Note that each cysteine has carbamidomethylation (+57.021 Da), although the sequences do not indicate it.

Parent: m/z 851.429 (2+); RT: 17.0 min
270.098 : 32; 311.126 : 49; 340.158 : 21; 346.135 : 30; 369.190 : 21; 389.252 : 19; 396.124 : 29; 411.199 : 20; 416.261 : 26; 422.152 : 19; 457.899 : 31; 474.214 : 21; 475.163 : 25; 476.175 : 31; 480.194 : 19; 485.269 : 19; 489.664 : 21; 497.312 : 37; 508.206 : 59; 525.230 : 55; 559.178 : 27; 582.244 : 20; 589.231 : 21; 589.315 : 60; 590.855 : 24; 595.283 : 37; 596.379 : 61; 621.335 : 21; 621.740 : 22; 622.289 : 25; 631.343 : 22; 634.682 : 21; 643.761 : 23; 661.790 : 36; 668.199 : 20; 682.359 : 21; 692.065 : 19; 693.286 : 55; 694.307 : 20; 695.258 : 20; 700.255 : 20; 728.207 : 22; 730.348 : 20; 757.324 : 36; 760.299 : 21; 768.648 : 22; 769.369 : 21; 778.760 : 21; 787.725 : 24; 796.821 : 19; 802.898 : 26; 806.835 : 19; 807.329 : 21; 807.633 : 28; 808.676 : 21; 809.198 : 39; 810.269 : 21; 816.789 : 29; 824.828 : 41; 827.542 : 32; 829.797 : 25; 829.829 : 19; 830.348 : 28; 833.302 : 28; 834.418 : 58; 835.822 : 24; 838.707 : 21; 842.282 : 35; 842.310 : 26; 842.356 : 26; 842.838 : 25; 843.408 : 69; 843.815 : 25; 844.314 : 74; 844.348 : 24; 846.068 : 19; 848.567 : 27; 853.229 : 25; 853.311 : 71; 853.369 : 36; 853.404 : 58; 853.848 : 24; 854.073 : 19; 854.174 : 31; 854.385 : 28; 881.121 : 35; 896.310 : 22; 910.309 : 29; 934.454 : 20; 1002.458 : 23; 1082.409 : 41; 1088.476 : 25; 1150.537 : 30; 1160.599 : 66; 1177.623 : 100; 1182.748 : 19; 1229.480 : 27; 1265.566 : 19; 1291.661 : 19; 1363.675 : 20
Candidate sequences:
* PQNANPPSGQDVPRPK (prob. 85%)
Modifications: none
Calculated mass: 1700.8594 Da
Share of listed intensity explained: 21%
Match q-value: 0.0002
Neutral mass: 1700.843 Da
Cleavage: one end was not made by the enzyme
Residues the ladder does not order: Q2-N3, P7-D11, P13-K16
Fragment assignments: 497.31 is y4 | 596.38 is y5 | 1177.62 is y11 | 589.32 is y11²⁺ | 1291.66 is y12 | 802.90 is y15²⁺ | 340.16 is b3 | 411.20 is b4 | 525.23 is b5 | 622.29 is b6 | 1160.60 is y11-NH3 | 730.35 is y14-NH3²⁺ | 508.21 is b5-NH3 | 1088.48 is b11-H2O | 769.37 is b15-H2O²⁺

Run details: Recorded for this sample: organism: Macaca fascicularis; material: sperm. Proteins were proteolysed with trypsin. Tandem mass spectra were obtained on timsTOF Pro.